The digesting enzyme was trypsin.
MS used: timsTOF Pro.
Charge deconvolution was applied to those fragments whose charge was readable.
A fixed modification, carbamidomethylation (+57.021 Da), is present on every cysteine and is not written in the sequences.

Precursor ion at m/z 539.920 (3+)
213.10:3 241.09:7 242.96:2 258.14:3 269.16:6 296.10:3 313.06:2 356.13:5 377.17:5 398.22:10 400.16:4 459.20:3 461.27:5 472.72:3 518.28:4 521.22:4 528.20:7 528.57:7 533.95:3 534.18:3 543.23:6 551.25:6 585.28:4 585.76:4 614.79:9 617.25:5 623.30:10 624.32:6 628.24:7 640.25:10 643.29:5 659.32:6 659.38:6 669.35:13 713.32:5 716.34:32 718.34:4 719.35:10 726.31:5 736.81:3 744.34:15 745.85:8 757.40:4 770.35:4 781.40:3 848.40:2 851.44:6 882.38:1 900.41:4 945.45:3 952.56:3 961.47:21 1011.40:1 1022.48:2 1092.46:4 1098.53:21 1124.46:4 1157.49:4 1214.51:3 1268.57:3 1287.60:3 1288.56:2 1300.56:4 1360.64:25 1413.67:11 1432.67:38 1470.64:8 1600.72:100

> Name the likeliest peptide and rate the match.
WAN[Deamidated]FHLENSGWQK (99%)

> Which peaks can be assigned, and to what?
y(4) 518.28, y(6) 719.35, y(7) 848.40, y(8) 961.47, y(9) 1098.53, y(10)²⁺ 623.30, y(11) 1360.64, y(12)²⁺ 716.34, b(6) 770.35, b(10) 1157.49, y(2)-NH3 258.14, y(8)-NH3²⁺ 472.72, y(10)-NH3²⁺ 614.79, y(12)-H2O 1413.67, b(3)-NH3 356.13, b(5)-NH3 640.25, b(6)-NH3²⁺ 377.17, b(7)-NH3 882.38, int(SGWQ) 459.20

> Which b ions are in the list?
b6 and b10.

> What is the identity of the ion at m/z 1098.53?
That peak, m/z 1098.53, is y(9): the last 9 residues (HLENSGWQK), charge 1+.